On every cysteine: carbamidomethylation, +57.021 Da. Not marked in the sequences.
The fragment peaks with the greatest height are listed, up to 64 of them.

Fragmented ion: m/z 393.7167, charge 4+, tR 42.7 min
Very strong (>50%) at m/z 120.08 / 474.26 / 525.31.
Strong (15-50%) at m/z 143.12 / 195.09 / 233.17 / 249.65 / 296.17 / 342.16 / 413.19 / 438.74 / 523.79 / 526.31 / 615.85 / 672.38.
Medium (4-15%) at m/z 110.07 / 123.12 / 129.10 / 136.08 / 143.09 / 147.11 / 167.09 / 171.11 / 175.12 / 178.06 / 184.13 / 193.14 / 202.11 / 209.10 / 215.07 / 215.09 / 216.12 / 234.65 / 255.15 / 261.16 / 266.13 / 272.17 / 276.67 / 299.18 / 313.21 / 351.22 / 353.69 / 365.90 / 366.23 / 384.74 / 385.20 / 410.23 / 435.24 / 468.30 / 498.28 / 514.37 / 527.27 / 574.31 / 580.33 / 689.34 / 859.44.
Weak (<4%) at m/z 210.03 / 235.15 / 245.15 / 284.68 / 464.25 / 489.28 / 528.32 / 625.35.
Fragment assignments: 110.07 [immonium H], 120.08 [immonium F], 136.08 [immonium Y], 143.12 [internal-VA-CO], 167.09 [internal-GH-CO], 171.11 [internal-VA], 175.12 [y1], 195.09 [internal-GH], 209.10 [internal-HA], 255.15 [y2-NH3], 266.13 [internal-GHA], 272.17 [y2], 296.17 [y4(2+)], 342.16 [b3], 353.69 [y5(2+)], 410.23 [y6(2+)], 413.19 [b4], 435.24 [y3], 438.74 [y7(2+)], 474.26 [y8(2+)], 523.79 [y9(2+)], 574.31 [y4-NH3], 580.33 [y10(2+)], 615.85 [y11(2+)], 625.35 [b6], 689.34 [y5-NH3], 859.44 [y7-NH3]
Assignment: FGHAIVAGIDRYPR [0.99]
Elemental formula: C72H110N22O18
Monoisotopic mass: 1570.8368 Da
Intensity explained: 59%
Bond coverage: 11 of 13
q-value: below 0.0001
Protein: 60S ribosomal protein L27 (Esi_0016_0132, D7FLL5)
Residues: 57-70
Observed mass: 1570.838 Da
Order not shown by the fragments: F1-H3

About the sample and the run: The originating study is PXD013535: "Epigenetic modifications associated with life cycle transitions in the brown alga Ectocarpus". The sample was prepared from Ectocarpus siliculosus. Recorded for this sample: strain: Ec32; material: histones from isolated nuclei; extract: acid-extracted histones, SDS-PAGE gel band, protease digest. Proteins were cut into peptides with trypsin. Fragmentation was carried out by HCD, with Q Exactive HF-X as the instrument.